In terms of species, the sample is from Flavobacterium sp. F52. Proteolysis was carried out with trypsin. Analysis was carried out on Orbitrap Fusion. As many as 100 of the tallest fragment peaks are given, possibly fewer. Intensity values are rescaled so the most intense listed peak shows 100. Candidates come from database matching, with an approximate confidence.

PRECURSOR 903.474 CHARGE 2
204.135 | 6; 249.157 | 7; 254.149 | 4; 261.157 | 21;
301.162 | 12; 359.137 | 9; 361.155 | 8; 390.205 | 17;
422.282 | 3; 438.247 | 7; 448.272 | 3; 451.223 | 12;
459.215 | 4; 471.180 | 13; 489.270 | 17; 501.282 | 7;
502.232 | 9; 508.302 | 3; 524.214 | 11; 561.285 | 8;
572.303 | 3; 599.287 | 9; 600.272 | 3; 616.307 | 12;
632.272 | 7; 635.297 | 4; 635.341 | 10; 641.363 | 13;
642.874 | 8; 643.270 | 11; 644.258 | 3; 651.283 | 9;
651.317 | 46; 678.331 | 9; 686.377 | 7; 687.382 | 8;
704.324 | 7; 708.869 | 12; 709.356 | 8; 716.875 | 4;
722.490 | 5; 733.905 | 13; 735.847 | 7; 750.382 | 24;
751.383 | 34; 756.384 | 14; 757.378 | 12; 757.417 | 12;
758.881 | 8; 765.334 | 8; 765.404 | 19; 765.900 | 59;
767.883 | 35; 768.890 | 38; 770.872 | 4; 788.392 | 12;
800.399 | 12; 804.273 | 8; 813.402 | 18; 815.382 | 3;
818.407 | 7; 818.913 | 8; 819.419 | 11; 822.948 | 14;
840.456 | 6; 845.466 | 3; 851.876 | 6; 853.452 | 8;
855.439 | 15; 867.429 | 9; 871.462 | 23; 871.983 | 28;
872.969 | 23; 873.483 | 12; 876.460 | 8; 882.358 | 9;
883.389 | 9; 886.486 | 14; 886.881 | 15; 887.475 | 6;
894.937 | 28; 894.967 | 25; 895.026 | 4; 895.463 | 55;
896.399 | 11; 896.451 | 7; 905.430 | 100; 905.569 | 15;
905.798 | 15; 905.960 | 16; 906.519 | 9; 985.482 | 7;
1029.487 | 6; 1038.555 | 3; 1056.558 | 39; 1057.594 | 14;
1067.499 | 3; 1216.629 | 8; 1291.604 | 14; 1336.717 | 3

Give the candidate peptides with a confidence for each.
YILM(ox)NVPNDKIDAVGK - near certain, 99%

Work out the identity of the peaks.
204.135 [y2+], 249.157 [a2+], 489.270 [y5+], 635.341 [y12++], 651.317 [b5+], 708.869 [y13++], 716.875 [b12++], 750.382 [b6+], 756.384 [y14-H2O++], 765.404 [y14++], 845.466 [y8+], 894.967 [parent-NH3++], 1038.555 [y10-H2O+], 1056.558 [y10+]

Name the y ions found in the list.
y2, y5, y8, y10, y12, y13 and y14.

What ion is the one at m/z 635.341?
Assignment for m/z 635.341: y12++, i.e. the last 12 residues (NVPNDKIDAVGK), charge 2+.

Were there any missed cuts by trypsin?
1, C-terminal to K10.